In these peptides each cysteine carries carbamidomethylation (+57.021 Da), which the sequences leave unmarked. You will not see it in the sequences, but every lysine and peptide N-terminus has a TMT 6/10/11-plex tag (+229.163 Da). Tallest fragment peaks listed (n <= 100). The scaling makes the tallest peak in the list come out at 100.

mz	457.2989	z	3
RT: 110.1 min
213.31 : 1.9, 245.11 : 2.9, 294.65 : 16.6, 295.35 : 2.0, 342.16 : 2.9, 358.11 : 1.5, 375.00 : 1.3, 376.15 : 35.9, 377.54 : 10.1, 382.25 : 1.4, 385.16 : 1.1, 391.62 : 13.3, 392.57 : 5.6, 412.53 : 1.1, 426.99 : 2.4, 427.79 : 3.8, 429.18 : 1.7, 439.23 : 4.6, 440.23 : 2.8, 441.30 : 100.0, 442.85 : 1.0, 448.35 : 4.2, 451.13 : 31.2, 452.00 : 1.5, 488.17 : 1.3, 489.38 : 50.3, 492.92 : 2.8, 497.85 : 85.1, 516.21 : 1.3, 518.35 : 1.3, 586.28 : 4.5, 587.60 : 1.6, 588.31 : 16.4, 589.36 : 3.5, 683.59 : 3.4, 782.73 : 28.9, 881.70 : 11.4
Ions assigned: 376.15 -> y1+, 489.38 -> y2+, 245.11 -> y2++, 588.31 -> y3+, 294.65 -> y3++, 586.28 -> b3+, 683.59 -> b4+, 342.16 -> b4++, 782.73 -> b5+, 391.62 -> b5++, 881.70 -> b6+, 441.30 -> b6++, 497.85 -> b7++, 451.13 -> p-H2O+++, 589.36 -> y3+ isotope
Best candidate: QIDPVVLK (99%)
Modified residues: only the fixed ones; Elemental formula: C58[13C]8H114N12[15N]2O16; Monoisotopic mass: 1368.8746 Da; Mass error: +0.2 ppm; Cleavages seen: 5 of 7; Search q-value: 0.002; Precursor neutral mass: 1368.875 Da; Order not fixed by the main ion series: Q1-D3

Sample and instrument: The study's record names Homo sapiens and Mus musculus. The sample: material: hippocampus; tmt channels: Ubqln2 knockout and wild type littermates mixed; method: TMT10-plex SPS-MS3, Orbitrap Fusion; fraction: 10. The protein sample was treated with trypsin for digestion. Precursors were fragmented using CID. Expect fragment mass errors of up to 0.5 m/z.